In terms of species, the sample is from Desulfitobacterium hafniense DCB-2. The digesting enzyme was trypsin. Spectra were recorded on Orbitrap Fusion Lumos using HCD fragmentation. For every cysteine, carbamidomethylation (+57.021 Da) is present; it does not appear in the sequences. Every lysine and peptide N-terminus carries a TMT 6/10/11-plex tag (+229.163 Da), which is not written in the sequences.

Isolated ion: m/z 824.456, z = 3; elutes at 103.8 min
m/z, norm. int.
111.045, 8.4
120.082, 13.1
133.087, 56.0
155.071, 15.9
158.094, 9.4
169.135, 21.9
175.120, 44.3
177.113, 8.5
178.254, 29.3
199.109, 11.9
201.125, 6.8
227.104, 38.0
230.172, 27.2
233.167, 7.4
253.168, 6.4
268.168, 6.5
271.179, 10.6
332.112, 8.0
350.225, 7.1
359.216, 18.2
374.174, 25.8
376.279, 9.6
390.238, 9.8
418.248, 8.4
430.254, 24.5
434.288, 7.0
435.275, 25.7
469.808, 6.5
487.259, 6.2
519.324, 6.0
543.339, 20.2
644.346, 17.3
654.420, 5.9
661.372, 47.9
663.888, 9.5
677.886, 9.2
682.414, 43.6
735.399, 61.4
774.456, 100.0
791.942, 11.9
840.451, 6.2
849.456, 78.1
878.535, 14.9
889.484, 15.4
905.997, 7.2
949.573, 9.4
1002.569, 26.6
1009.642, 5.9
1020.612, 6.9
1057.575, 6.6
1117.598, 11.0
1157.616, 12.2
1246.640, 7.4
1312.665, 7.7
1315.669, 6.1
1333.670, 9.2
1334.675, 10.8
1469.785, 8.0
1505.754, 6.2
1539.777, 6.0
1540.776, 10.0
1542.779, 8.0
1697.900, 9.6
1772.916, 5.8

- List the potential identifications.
  EAIRPVAATSEDLDIPEFLR (confidence 0.99)

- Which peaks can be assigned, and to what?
  - y1, 175.120
- y3, 435.275
- y5, 661.372
- y6, 774.456
- y7, 889.484
- y8, 1002.569
- y9, 1117.598
- y10, 1246.640
- y11, 1333.670
- y13, 1505.754
- y16, 1772.916
- b1, 359.216
- b2, 430.254
- b3, 543.339
- b4²⁺, 350.225
- b8²⁺, 519.324
- b11²⁺, 677.886
- b12, 1469.785
- b12²⁺, 735.399
- b13²⁺, 791.942
- b14, 1697.900
- b14²⁺, 849.456
- b15²⁺, 905.997
- y1-NH3, 158.094
- y2-NH3, 271.179
- y3-NH3, 418.248
- y5-NH3, 644.346
- y11-H2O, 1315.669
- b4-NH3, 682.414
- b5-NH3²⁺, 390.238
- b6-NH3, 878.535
- b7-NH3, 949.573
- b8-NH3, 1020.612
- b14-H2O²⁺, 840.451
- internal PE-CO, 199.109
- internal PE, 227.104
- internal PVA, 268.168
- internal SED, 332.112
- internal PEF, 374.174
- internal IPEF, 487.259
- imm F, 120.082
- whole tag, 230.172
- y11 13C, 1334.675

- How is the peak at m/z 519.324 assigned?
  The signal at m/z 519.324 is annotated b8²⁺: the first 8 residues (EAIRPVAA), charge 2+.

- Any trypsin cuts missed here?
  None present.

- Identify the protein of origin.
  Cell division protein FtsZ (ftsZ, B8FT51), residues 331 to 350.

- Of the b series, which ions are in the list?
  b1, b2, b3, b4, b8, b11, b12, b13, b14 and b15.